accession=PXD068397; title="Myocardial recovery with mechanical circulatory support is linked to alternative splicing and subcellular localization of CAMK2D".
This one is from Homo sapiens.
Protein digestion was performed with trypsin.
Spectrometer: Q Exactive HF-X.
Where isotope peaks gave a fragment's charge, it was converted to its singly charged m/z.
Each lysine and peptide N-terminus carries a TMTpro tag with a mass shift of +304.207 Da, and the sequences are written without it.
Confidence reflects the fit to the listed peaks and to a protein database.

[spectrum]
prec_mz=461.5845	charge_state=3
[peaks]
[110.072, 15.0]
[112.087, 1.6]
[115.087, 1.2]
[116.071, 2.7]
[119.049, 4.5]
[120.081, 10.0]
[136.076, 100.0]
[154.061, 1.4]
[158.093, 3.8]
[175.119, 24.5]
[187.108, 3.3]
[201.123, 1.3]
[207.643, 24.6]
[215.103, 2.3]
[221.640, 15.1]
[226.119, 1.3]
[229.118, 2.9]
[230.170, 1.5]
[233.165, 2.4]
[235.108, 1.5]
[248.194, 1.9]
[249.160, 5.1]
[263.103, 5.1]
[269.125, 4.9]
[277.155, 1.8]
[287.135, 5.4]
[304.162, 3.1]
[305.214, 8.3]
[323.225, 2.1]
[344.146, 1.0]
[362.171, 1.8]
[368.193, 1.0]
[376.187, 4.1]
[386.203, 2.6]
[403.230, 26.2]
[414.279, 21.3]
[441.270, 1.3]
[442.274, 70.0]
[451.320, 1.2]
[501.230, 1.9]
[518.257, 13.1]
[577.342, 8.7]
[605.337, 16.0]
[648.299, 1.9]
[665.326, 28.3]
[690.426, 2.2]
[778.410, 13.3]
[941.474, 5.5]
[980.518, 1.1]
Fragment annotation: 175.119 [y_1], 304.162 [y_2], 403.230 [y_3], 518.257 [y_4], 665.326 [y_5], 778.410 [y_6], 941.474 [y_7], 442.274 [b_1], 221.640 [b_1++], 605.337 [b_2], 980.518 [b_5], 158.093 [y_1-NH3], 287.135 [y_2-NH3], 386.203 [y_3-NH3], 501.230 [y_4-NH3], 648.299 [y_5-NH3], 414.279 [a_1], 577.342 [a_2], 690.426 [a_3], 187.108 [internal-DV-CO], 201.123 [internal-VQ[Deamidated]-CO], 215.103 [internal-DV], 229.118 [internal-VQ[Deamidated]], 235.108 [internal-FD-CO], 249.160 [internal-YL-CO], 263.103 [internal-FD], 277.155 [internal-YL], 344.146 [internal-DVQ[Deamidated]], 362.171 [internal-FDV], 376.187 [internal-LFD], 110.072 [imm(H)], 112.087 [imm(R-NH3)], 120.081 [imm(F)], 136.076 [imm(Y)], 305.214 [tag ion]
Best match: HYLFDVQ[Deamidated]R
Estimated probability: 0.99
Lower-ranked matches: none in contention
Monoisotopic mass: 1381.7315 Da
Error: +0.1 ppm
Intensity explained: 89%
Protein's organism: Homo sapiens
Order not shown by the fragments: none